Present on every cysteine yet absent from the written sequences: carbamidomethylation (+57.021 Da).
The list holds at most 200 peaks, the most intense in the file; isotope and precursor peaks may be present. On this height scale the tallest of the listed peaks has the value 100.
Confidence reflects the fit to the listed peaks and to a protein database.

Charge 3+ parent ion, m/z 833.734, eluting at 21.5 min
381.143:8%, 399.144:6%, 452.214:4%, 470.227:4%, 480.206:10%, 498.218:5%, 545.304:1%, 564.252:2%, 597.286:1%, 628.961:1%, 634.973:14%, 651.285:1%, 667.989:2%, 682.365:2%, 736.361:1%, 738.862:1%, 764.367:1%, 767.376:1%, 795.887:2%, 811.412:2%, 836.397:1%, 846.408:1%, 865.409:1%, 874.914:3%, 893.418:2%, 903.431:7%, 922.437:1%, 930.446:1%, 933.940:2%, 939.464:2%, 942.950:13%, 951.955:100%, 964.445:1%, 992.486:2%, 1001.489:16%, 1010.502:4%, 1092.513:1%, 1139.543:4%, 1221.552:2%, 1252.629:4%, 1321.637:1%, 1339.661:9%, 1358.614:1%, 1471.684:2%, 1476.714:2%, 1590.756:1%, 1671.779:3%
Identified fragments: y5 (545.304) | y6 (682.365) | y7 (811.412) | y8 (939.464) | y9 (1010.502) | y10 (1139.543) | y11 (1252.629) | y12 (1339.661) | y13 (1476.714) | y13++ (738.862) | y14++ (767.376) | y15 (1590.756) | y15++ (795.887) | y16++ (846.408) | y17++ (874.914) | y18++ (903.431) | y19++ (951.955) | y20++ (1001.489) | b5 (498.218) | b6 (597.286) | y8-NH3 (922.437) | y9-H2O (992.486) | y12-H2O (1321.637) | y19-H2O++ (942.950) | b4-H2O (381.143) | b5-H2O (480.206) | b16-H2O (1471.684) | a5 (470.227)
Match: [Gln->pyro-Glu]-QGETVVPGGTGGHSLEAQEHLAEGR
Posterior probability: 0.99
Neutral mass: 2498.180 Da
Order taken from the database: Q1-V5, L21-R25

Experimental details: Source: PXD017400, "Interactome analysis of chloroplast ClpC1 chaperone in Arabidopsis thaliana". Derived from Arabidopsis thaliana. Experimental condition: material: rosette leaf, StrepTactin affinity eluate. The proteins were cleaved with trypsin. The instrument used was Q Exactive.